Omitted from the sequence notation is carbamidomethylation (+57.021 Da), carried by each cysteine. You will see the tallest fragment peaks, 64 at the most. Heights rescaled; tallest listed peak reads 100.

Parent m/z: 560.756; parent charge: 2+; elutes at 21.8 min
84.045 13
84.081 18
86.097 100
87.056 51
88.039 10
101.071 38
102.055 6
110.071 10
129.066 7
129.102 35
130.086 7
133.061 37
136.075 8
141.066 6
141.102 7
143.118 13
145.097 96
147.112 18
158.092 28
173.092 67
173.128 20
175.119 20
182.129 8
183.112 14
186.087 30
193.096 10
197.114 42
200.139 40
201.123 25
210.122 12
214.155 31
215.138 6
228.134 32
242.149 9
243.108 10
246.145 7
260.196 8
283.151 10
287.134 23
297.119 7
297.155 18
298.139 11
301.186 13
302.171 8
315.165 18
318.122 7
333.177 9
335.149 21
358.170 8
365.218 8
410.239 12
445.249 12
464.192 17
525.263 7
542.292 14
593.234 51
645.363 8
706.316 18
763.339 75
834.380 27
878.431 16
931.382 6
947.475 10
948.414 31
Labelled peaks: 84.045 imm(E-H2O), 86.097 imm(L/I), 87.056 imm(N), 101.071 int(AG-CO), 102.055 imm(E), 129.066 int(AG), 145.097 a2, 158.092 y1-NH3, 173.092 b2, 175.119 y1, 186.087 int(AN), 242.149 int(AGI), 243.108 int(NAG), 287.134 b3, 318.122 y2-NH3, 335.149 y2, 358.170 b4, 464.192 y3, 593.234 y4, 706.316 y5, 763.339 y6, 834.380 y7, 948.414 y8
Leading candidate: TANAGIEECR - almost certain, 99%
Mods: only the fixed ones | Elemental formula: C43H73N15O18S | Explained intensity: 55% | Specificity: one end was not made by the enzyme

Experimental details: Cleavage enzyme: trypsin. Fragmentation was carried out by HCD.